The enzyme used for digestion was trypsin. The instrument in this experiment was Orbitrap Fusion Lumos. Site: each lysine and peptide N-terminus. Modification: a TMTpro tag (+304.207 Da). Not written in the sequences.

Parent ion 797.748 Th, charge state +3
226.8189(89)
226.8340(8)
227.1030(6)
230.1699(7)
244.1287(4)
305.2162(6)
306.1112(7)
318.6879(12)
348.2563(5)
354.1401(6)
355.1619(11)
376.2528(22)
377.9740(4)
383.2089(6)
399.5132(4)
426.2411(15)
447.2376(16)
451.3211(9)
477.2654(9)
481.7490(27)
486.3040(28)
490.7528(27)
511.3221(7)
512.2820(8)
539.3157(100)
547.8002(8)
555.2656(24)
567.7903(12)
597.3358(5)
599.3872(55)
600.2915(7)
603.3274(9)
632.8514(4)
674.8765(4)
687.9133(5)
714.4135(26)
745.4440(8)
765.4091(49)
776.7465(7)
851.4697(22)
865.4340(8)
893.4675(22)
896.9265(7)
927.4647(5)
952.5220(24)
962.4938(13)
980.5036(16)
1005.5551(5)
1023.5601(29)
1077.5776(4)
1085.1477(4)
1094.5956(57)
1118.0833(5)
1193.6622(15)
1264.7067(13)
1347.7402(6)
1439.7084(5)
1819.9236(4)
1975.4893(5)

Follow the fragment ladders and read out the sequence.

The precursor is at m/z 797.748, its charge is 3+, and its neutral mass is 2390.222 Da.

Here is the y series, read from the C-terminus and starting from water plus a proton (19.018):
y? 486.3040: +467.2862 = a stretch that the mass alone does not identify
y? 599.3872: +113.0832 = L/I
y? 714.4135: +115.0263 = D
y? 851.4697: +137.0562 = H
y? 952.5220: +101.0523 = T
y? 1023.5601: +71.0381 = A
y? 1094.5956: +71.0355 = A
y? 1193.6622: +99.0666 = V
y? 1264.7067: +71.0445 = A
MH+ exceeds the last y ion by 1126.52, corresponding to a stretch that the mass alone does not identify

b series (read from the N-terminus; start 1.007, a proton):
b1 376.2528: +375.2455 = A with the terminal +304.21
b2 539.3157: +163.0629 = Y
b4 765.4091: +226.0934 = tentatively E + P, order unknown
b5 893.4675: +128.0584 = Q
b6 980.5036: +87.0361 = S
b? 1439.7084: +459.2048 = a stretch that the mass alone does not identify

b 980.5036 plus y 1264.7067 differs from the neutral mass plus two protons by 147.03 = M(+15.99)

Putting the steps together: AY<gap 226.0934>QSM[+15.9949]AVAATHDL<gap 467.2862>. This is not a full sequence. L stands for leucine or isoleucine, which have the same mass.

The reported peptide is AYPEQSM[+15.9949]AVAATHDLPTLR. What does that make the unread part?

- PE: calculated 226.095, observed 226.0934
- PTLR: calculated 467.286, observed 467.2862
Total: 2390.222 Da calculated, 2390.222 Da from the precursor.

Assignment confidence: near certain, 99%
Fragment ions:
227.1030,int PE
244.1287,int AAT
305.2162,whole tag
306.1112,int SM[+15.9949]A
348.2563,a1
354.1401,int THD
355.1619,int PEQ
376.2528,b1
426.2411,y7²⁺
486.3040,y4
511.3221,a2
512.2820,y9²⁺
539.3157,b2
547.8002,y10²⁺
597.3358,y11²⁺
599.3872,y5
632.8514,y12²⁺
714.4135,y6
765.4091,b4
851.4697,y7
893.4675,b5
896.9265,b14²⁺
952.5220,y8
962.4938,b6-H2O
980.5036,b6
1005.5551,y9-H2O
1023.5601,y9
1077.5776,y10-NH3
1094.5956,y10
1193.6622,y11
1264.7067,y12
1347.7402,y13-CH4SO
1439.7084,b11